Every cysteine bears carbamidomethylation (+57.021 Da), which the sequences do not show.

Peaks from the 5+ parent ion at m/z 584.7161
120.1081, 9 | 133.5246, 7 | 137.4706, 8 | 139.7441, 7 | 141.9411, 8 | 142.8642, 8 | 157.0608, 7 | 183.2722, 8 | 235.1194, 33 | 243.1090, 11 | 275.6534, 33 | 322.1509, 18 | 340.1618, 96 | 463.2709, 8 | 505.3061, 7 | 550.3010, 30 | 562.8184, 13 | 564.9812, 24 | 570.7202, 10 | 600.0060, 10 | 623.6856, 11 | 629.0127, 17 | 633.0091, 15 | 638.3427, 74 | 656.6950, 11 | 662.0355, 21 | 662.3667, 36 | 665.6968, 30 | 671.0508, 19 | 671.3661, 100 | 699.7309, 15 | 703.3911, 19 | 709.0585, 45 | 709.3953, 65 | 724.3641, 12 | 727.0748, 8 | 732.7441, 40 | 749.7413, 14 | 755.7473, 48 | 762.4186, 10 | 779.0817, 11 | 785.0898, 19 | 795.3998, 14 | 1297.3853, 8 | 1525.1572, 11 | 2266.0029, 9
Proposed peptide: DKRPRRSLDSPRLDGYVLASSPIPHS (0.90)
Molecular formula: C126H207N41O39
Monoisotopic mass: 2918.5475 Da
Backbone bonds with an ion: 10 of 25
Precursor neutral mass: 2918.544 Da
Fragment assignments: 671.3661 = b17^3, 340.1618 = y3, 638.3427 = b16^3, 709.3953 = b18^3 iso1, 709.0585 = b18^3, 732.7441 = b19^3, 235.1194 = internal PH, 275.6534 = y5^2, 550.3010 = y5, 564.9812 = b14^3, 322.1509 = y3-H2O, 795.3998 = y8, 562.8184 = b9^2, 724.3641 = y7, 243.1090 = y2, 505.3061 = b8^2

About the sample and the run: Enzymatic digestion was performed using Asp-N. Recorded with HCD fragmentation (instrument: Orbitrap Exploris 480).